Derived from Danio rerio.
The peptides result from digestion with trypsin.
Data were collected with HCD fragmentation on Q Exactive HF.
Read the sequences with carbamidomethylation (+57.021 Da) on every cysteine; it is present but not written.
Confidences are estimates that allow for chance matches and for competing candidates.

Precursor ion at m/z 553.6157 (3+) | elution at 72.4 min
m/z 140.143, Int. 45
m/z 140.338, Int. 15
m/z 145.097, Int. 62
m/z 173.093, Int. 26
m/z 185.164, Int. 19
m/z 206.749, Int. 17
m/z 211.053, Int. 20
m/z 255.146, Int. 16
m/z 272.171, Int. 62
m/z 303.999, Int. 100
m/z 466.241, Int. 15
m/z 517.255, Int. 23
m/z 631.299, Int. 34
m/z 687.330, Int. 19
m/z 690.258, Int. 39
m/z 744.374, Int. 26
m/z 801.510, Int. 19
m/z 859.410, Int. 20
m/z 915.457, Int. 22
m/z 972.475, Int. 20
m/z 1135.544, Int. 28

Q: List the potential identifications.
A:
  TALTHYLDINNMPR [0.99]

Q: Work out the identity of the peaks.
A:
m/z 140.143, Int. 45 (unassigned)
m/z 140.338, Int. 15 (unassigned)
m/z 145.097, Int. 62 (a2)
m/z 173.093, Int. 26 (b2)
m/z 185.164, Int. 19 (unassigned)
m/z 206.749, Int. 17 (unassigned)
m/z 211.053, Int. 20 (unassigned)
m/z 255.146, Int. 16 (y2-17)
m/z 272.171, Int. 62 (y2)
m/z 303.999, Int. 100 (unassigned)
m/z 466.241, Int. 15 (unassigned)
m/z 517.255, Int. 23 (y4)
m/z 631.299, Int. 34 (y5)
m/z 687.330, Int. 19 (y11(2+))
m/z 690.258, Int. 39 (unassigned)
m/z 744.374, Int. 26 (y6)
m/z 801.510, Int. 19 (unassigned)
m/z 859.410, Int. 20 (y7)
m/z 915.457, Int. 22 (b8)
m/z 972.475, Int. 20 (y8)
m/z 1135.544, Int. 28 (y9)

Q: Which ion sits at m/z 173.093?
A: m/z 173.093 is due to b2, that is, the first 2 residues (TA), charge 1+.

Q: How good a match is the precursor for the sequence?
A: +0.4 ppm, based on a calculated m/z of 553.6155.

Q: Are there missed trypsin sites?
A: It has none.